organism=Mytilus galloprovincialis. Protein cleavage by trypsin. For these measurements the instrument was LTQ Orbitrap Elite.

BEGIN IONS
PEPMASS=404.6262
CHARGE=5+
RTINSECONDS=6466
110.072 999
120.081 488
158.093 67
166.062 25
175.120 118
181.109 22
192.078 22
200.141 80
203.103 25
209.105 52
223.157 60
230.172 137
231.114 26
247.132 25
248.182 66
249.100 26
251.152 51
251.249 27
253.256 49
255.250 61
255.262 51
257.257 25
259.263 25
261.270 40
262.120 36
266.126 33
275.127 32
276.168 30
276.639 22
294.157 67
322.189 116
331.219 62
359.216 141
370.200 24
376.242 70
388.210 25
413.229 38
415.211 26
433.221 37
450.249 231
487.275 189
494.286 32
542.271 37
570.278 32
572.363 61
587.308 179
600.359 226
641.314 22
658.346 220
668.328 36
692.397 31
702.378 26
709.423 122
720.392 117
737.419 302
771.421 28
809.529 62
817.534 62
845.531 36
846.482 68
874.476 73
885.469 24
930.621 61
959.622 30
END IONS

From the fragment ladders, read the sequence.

Neutral precursor mass: 2018.095 Da, from m/z 404.6262 at charge 5+.

y series (read from the C-terminus; start 19.018, water plus a proton):
y1 175.120: +156.102 = R
y2 322.189: +147.069 = F
y3 450.249: +128.060 = Q
y4 587.308: +137.059 = H
y5 658.346: +71.038 = A
y7 885.469: +227.123 = a gap that may be A + R, or L/I + N, or Q + V (this step gives no order)
Whole peptide (MH+) minus the last y ion: 1133.63 = a stretch that the mass alone does not identify

Series: b; read from: N-terminus; start: a proton (1.007):
b1 359.216: +358.209 = E with the terminal +229.16
b2 487.275: +128.059 = Q
b3 600.359: +113.084 = L/I
b4 737.419: +137.060 = H
b5 874.476: +137.057 = H

Joining the ladders at b 874.476 and y 885.469: 260.16 = a gap that may be F + L/I (this step gives no order)

Partial sequence: (tmt)-EQLHH[260.16][227.123]AHQFR. Mass does not tell L from I, so L stands for either.

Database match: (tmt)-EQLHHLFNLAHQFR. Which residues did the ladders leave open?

260.16: LF, 260.152 by calculation
227.123: NL, 227.127 by calculation
Calculated mass 2018.080 Da; observed 2018.095 Da.

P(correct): 0.99
Peaks accounted for: imm. H 110.072 | imm. F 120.081 | b4 737.419 | y3 450.249 | b3 600.359 | y5 658.346 | b2 487.275 | y4 587.308 | b1 359.216 | intact tag 230.172 | a4 709.423 | y1 175.120 | b4-17 720.392 | y2 322.189 | b5 874.476 | a5 846.482 | y1-17 158.093 | y4^2 294.157 | a1 331.219 | a3 572.363 | internal-LH-28 223.157 | internal-AH 209.105 | internal-LH 251.152 | y3-17 433.221 | internal-FN 262.120 | internal-HQ 266.126 | internal-HH 275.127 | b6^2 494.286 | y4-17 570.278 | internal-HH-28 247.132 | internal-LHH 388.210 | y7 885.469 | y5-17 641.314 | internal-AH-28 181.109